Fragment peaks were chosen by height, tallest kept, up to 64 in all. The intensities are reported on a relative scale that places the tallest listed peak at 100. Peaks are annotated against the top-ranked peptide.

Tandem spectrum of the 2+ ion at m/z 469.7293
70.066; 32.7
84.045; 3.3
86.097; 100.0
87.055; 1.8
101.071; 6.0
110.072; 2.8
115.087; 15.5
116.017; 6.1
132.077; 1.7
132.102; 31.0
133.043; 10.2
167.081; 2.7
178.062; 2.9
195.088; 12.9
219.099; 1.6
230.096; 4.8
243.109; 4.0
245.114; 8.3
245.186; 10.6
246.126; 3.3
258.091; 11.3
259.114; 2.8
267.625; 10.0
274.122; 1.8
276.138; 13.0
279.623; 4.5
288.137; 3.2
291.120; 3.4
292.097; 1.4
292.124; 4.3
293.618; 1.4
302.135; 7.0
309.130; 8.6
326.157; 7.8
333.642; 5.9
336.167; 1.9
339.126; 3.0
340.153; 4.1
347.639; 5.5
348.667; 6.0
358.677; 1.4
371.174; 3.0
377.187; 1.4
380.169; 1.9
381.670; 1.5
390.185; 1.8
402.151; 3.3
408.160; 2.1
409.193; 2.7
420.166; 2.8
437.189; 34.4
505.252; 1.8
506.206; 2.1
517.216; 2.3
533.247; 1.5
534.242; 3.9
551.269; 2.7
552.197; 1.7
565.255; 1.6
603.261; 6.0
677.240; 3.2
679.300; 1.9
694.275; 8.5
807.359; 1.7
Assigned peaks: 70.066 = immonium P | 84.045 = immonium Q-NH3 | 86.097 = immonium L/I | 87.055 = immonium N | 101.071 = immonium Q | 110.072 = immonium H | 132.102 = y1 | 133.043 = immonium C(cam) | 195.088 = b2 | 219.099 = b4++ | 230.096 = PC(cam)-CO internal | 243.109 = NQ internal | 245.186 = y2 | 246.126 = C(cam)L-CO internal | 258.091 = PC(cam) internal | 259.114 = b5-NH3++ | 267.625 = b5++ | 274.122 = C(cam)L internal | 291.120 = b3-H2O | 309.130 = b3 | 339.126 = b6-NH3++ | 347.639 = b6++ | 371.174 = PC(cam)L internal | 380.169 = HNQ internal | 409.193 = a4 | 420.166 = b4-NH3 | 437.189 = b4 | 517.216 = b5-NH3 | 534.242 = b5 | 677.240 = b6-NH3 | 694.275 = b6 | 807.359 = b7
Call: GHNQPC(cam)LL
Confidence: firm, 98%
Mods: carbamidomethylation on C6; Theoretical neutral mass: 937.4440 Da; Error: +0.1 ppm; Matched intensity: 72%; Bond coverage: 6 of 7; Protein: Multifunctional protein CAD (CAD, P27708); Position in protein: 275-282; Cleavage: one end was not made by the enzyme; Order not fixed by the main ion series: G1-H2

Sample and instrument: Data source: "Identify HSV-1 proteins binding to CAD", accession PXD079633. Sample organism: Homo sapiens. Recorded for this sample: strain: HEK293T; material: cell lysate; genotype: overexpression of Flag-tagged CAD; treatment: HSV-1 infection. The digesting enzyme was trypsin. Spectra from Q Exactive, fragmentation method HCD.